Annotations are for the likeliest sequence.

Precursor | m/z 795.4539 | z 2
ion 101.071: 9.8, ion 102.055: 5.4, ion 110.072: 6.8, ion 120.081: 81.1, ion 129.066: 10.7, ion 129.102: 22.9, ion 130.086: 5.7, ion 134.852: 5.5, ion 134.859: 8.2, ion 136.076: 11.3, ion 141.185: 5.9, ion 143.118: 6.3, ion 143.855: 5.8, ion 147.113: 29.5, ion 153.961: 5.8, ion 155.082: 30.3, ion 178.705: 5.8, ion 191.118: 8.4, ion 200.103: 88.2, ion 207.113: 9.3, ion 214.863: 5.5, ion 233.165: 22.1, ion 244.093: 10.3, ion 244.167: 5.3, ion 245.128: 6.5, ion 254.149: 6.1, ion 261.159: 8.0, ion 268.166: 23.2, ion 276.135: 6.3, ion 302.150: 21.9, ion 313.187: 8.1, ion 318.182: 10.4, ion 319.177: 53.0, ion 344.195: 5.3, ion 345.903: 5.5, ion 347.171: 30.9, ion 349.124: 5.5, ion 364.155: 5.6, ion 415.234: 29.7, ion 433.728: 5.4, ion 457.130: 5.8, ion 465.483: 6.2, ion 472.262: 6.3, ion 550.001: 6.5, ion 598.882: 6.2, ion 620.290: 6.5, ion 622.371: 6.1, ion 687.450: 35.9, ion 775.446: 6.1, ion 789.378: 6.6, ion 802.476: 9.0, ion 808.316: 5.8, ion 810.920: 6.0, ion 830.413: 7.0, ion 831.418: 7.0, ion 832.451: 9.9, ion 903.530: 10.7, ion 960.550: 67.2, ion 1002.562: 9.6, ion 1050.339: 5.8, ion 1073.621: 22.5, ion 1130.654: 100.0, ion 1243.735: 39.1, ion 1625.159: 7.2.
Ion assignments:
147.113: y1
687.450: y6
802.476: y7
903.530: y8
960.550: y9
1073.621: y10
1130.654: y11
1243.735: y12
622.371: y12^2
129.066: b2
200.103: b3
347.171: b4
129.102: y1-H2O
130.086: y1-NH3
472.262: y9-NH3^2
101.071: a2
319.177: a4
233.165: internal-FL-CO
261.159: internal-FL
318.182: internal-FLG
120.081: Imm-F
Suggested sequence: GAAFLGLGTDSVRVVK
Confidence: confident
Formula: C71H120N20O21 | Calculated mass: 1588.8937 Da | Bonds covered: 10 of 15 | Protein match: Cysteine sulfinic acid decarboxylase (Csad, Q9DBE0) | Organism: Mus musculus | Stretches of unproven order: G1-A2, S11-V15

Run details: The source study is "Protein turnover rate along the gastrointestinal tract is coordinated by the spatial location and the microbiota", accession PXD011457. Sample from Mus musculus. Experimental condition: treatment: germ-free. Protease used: trypsin. The fragmentation method was HCD.